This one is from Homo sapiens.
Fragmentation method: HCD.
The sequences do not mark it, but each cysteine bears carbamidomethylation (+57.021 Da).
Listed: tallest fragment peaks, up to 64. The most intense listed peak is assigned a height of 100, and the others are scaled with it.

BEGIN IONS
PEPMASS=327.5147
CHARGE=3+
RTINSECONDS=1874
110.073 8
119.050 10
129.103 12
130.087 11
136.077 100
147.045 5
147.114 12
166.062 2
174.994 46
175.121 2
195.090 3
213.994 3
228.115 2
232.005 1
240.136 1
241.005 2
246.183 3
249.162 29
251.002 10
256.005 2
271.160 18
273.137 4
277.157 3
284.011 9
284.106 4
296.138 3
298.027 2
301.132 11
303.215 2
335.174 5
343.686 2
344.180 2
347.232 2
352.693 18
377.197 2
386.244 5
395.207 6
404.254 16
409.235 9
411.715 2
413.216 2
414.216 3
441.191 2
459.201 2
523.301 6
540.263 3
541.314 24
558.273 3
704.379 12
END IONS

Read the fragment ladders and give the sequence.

The precursor has m/z 327.5147 and charge 3+, which gives a neutral mass of 979.522 Da.

y ions read from the C-terminal end; the starting point is water plus a proton (19.018):
y1 147.114: +128.096 = K
y2 246.183: +99.069 = V
y3 347.232: +101.049 = T
y4 404.254: +57.022 = G
y5 541.314: +137.060 = H
y6 704.379: +163.065 = Y
The gap from the last y ion to the whole peptide (MH+) is 276.15, which corresponds to a gap that fits L/I + Y (order open)

Result: [276.15]YHGTVK, incomplete where a mass is shown.

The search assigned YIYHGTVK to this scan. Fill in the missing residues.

- YI: calculated 276.147, observed 276.15
Calculated mass 979.513 Da; observed 979.522 Da.

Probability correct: 0.99
What each peak is:
110.073  immonium H
129.103  y1-18
130.087  y1-17
136.077  immonium Y
147.114  y1
195.090  int HG
246.183  y2
249.162  a2
271.160  y5^2
273.137  int YH-28
277.157  b2
296.138  int HGT
301.132  int YH
343.686  y6-18^2
344.180  y6-17^2
347.232  y3
352.693  y6^2
386.244  y4-18
395.207  int HGTV
404.254  y4
409.235  y7^2
414.216  int IYH
459.201  int YHGT
523.301  y5-18
541.314  y5
704.379  y6